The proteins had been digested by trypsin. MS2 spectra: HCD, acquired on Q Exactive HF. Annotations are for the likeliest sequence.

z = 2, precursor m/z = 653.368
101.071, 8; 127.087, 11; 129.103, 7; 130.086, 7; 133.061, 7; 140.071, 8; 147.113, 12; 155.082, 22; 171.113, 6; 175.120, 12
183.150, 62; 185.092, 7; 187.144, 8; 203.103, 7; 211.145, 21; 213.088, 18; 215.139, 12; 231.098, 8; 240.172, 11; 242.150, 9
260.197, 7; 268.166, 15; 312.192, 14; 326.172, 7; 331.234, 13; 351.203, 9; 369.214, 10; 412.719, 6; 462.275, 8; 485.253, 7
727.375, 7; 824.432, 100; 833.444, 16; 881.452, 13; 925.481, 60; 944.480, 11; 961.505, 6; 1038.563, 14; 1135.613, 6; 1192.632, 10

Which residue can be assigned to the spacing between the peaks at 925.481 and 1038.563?
The gap is 113.082, which matches leucine or isoleucine (L/I), residue mass 113.084.

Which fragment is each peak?
175.12,y1 +R
485.25,y3 +FY
727.38,y5 +LE
824.43,y6 +P
412.72,y6²⁺
925.48,y7 +T
1038.56,y8 +I
1135.61,y9 +P
1192.63,y10 +G
171.11,b2 +IG
268.17,b3 +P
240.17,a3
127.09,internal GP-CO
155.08,internal GP
183.15,internal PI-CO
187.14,internal IT-CO
211.15,internal PI
215.14,internal IT
312.19,internal PIT
369.21,internal GPIT

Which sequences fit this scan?
1. IGPITPLEFYR, probability 90%

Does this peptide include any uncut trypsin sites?
No, none.

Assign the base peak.
Identity of m/z 824.432: y6 - the last 6 residues (PLEFYR), charge 1+.